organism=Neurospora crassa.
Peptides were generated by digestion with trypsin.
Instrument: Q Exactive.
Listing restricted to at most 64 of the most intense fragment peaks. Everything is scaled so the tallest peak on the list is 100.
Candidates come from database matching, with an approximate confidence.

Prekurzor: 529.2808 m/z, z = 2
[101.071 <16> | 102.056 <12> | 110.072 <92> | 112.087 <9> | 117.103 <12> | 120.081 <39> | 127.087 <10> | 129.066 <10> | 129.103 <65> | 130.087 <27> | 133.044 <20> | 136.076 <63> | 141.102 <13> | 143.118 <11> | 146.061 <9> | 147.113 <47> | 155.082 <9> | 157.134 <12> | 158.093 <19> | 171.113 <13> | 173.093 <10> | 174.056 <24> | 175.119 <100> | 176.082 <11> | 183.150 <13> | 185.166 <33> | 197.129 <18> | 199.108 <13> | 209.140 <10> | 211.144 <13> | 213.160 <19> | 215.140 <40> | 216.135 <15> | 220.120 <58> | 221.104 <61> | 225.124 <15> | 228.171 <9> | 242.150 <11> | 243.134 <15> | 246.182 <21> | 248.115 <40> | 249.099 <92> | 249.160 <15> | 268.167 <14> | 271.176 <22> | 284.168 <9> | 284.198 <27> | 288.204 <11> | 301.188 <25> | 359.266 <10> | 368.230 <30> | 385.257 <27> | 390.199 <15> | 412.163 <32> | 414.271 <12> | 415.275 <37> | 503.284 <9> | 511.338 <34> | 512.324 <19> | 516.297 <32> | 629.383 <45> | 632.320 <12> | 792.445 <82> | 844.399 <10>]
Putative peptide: QHYLMPLR
Confidence: 99%
Mods: none
Chemical formula: C48H76N14O11S
Monoisotopic mass: 1056.5539 Da
Precursor mass error: -6.4 ppm
Backbone bonds with an ion: 6 of 7
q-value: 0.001
Protein's organism: Neurospora crassa
Neutral mass: 1056.547 Da
Cleavage: one end was not made by the enzyme
Order taken from the database: Q1-H2
Fragment matches: 101.071 is a1+, 110.072 is Imm-H, 112.087 is Imm-R-NH3, 136.076 is Imm-Y, 158.093 is y1-NH3+, 175.119 is y1+, 183.150 is internal-PL-CO, 211.144 is internal-PL, 248.115 is b2-H2O+, 249.099 is b2-NH3+, 271.176 is y2-NH3+, 288.204 is y2+, 368.230 is y3-NH3+, 385.257 is y3+, 412.163 is b3-NH3+, 516.297 is y4+, 629.383 is y5+, 792.445 is y6+